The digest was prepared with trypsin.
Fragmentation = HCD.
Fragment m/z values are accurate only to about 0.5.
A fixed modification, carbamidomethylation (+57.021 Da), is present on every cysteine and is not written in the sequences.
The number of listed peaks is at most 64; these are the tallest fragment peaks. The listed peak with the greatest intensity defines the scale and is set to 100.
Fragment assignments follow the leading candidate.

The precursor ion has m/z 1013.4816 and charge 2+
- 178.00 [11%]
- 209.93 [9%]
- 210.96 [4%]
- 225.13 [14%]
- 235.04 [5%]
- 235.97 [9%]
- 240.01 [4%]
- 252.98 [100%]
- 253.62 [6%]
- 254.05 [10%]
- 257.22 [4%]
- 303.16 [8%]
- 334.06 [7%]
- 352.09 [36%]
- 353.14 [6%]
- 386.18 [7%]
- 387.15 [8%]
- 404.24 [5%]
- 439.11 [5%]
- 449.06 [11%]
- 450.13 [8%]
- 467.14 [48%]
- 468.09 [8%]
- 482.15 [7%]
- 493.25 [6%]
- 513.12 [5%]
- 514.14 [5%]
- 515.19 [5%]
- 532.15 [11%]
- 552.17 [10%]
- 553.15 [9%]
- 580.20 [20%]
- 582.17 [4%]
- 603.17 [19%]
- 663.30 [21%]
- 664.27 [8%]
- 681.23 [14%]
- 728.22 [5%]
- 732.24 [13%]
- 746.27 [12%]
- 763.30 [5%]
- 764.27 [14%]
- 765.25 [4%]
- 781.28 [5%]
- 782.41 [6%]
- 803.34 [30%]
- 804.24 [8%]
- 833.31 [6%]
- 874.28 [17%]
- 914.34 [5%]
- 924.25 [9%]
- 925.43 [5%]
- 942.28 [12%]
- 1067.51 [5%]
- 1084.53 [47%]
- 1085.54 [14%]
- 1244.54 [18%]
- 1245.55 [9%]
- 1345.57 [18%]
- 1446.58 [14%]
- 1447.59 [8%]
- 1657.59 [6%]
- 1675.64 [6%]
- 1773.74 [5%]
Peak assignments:
a(2)	225.13
b(2)-H2O	235.04
b(2)-NH3	235.97
b(2)	252.98
b(3)-H2O	334.06
b(3)	352.09
b(3) isotope	353.14
y(3)-H2O	386.18
y(3)-NH3	387.15
y(3)	404.24
a(4)	439.11
b(4)-H2O	449.06
b(4)	467.14
b(4) isotope	468.09
y(4)-NH3	515.19
y(4)	532.15
a(5)	552.17
b(5)	580.20
y(5)	603.17
b(6)-H2O	663.30
b(6)-H2O isotope	664.27
b(6)	681.23
y(6)	732.24
b(7)-H2O	764.27
b(7)	782.41
y(7)	803.34
y(7) isotope	804.24
y(8)	874.28
a(8)	914.34
b(8)-H2O	924.25
b(8)-H2O isotope	925.43
b(8)	942.28
y(10)-NH3	1067.51
y(10)	1084.53
y(10) isotope	1085.54
y(11)	1244.54
y(11) isotope	1245.55
y(12)	1345.57
y(13)	1446.58
y(13) isotope	1447.59
y(16)	1773.74
Putative peptide: DHVDLTTCPLAAEAQQEK
Conf.: high, 99%
Modified residues: only the fixed ones; Calculated mass: 2024.9473 Da; Precursor error: +0.7 ppm; Bond coverage: 13 of 17; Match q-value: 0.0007; Observed mass: 2024.949 Da; Peptide ends: one end was not made by the enzyme; Order taken from the database: D1-H2, P9-L10, Q16-K18